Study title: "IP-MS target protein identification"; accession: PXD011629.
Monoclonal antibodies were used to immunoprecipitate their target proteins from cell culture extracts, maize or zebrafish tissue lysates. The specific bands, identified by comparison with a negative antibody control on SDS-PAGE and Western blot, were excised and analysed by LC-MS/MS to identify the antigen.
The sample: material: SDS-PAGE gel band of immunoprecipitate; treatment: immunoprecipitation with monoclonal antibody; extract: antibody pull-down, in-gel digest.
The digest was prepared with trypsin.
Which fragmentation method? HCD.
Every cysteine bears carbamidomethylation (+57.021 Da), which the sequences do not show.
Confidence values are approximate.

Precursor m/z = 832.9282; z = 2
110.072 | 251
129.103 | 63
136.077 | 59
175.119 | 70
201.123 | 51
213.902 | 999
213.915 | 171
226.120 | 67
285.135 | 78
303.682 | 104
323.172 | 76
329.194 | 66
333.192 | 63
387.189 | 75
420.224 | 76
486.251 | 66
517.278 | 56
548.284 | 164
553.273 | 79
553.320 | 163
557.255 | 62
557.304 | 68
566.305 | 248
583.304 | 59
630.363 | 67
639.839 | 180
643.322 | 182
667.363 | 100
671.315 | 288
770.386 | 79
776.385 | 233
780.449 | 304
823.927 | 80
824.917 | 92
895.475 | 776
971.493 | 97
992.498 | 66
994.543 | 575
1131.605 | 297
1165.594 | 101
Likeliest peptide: ISADFHVDLNHAAVR
Certainty: 99%
Alternatives: none in contention
Chemical formula: C73H113N23O22
Intensity explained: 61%
Backbone bonds with an ion: 10 of 14
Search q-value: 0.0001
Residues whose order the peaks leave open: A3-D4, H11-V14
Matched peaks:
175.119  y1 +R
553.320  y5
667.363  y6 +N
780.449  y7 +L
895.475  y8 +D
994.543  y9 +V
1131.605  y10 +H
566.305  y10 2+
639.839  y11 2+ +F
776.385  y14 2+ +SAD
201.123  b2 +IS
387.189  b4 +AD
671.315  b6 +FH
770.386  b7 +V
557.304  y10-H2O 2+
643.322  a6
823.927  precursor-H2O 2+
285.135  int(FH)
110.072  Imm-H